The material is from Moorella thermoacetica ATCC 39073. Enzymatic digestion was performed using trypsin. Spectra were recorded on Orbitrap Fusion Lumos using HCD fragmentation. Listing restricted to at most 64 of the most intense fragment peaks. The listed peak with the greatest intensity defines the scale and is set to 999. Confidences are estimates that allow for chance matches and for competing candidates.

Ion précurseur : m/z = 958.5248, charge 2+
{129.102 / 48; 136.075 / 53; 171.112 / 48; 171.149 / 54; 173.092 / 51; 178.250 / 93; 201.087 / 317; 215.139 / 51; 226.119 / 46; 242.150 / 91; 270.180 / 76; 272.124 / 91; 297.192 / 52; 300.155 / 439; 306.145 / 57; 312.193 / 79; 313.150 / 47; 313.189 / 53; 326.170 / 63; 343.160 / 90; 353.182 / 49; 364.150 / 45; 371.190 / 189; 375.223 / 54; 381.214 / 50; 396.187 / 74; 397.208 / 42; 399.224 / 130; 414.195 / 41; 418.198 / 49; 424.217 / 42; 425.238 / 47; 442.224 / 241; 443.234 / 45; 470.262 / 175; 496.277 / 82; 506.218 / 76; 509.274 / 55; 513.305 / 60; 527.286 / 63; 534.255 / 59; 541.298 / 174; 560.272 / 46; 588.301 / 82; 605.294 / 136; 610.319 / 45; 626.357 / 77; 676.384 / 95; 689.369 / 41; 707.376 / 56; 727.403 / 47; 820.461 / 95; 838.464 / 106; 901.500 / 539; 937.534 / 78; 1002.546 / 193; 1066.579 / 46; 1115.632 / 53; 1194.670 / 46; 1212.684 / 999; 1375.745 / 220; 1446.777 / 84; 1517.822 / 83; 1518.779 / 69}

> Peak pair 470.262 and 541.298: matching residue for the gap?
Peak-to-peak difference 71.036; matches alanine (A), residue mass 71.037.

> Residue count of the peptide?
The peptide has 18 residues.

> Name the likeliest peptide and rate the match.
AEVVAAYPITPQSTIVEK
Posterior probability: 0.99
Alternative assignments: none found

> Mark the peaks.
y3 (375.223); y6 (676.384); y8 (901.500); y9 (1002.546); y10 (1115.632); y11 (1212.684); y12 (1375.745); y13 (1446.777); y14 (1517.822); b2 (201.087); b3 (300.155); b4 (399.224); b5 (470.262); b6 (541.298); y1-H2O (129.102); y11-H2O (1194.670); b4-H2O (381.214); a2 (173.092); a6 (513.305); internal VA (171.112); internal IT (215.139); internal PQ (226.119); internal VAA (242.150); internal VVA (270.180); internal AAY (306.145); internal PIT (312.193); internal PQS (313.150); internal PQSTI (527.286); Imm-Y (136.075)

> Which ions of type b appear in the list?
b2, b3, b4, b5 and b6.

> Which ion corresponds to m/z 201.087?
Peak m/z 201.087 -> b2: the first 2 residues (AE), charge 1+.

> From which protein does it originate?
Pyruvate ferredoxin oxidoreductase, alpha subunit (Moth_1922, Q2RH67), residues 20 to 37 (shared; other genes: 3).

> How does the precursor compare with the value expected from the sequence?
The m/z should be 958.5224 in theory, so the error is +2.5 ppm.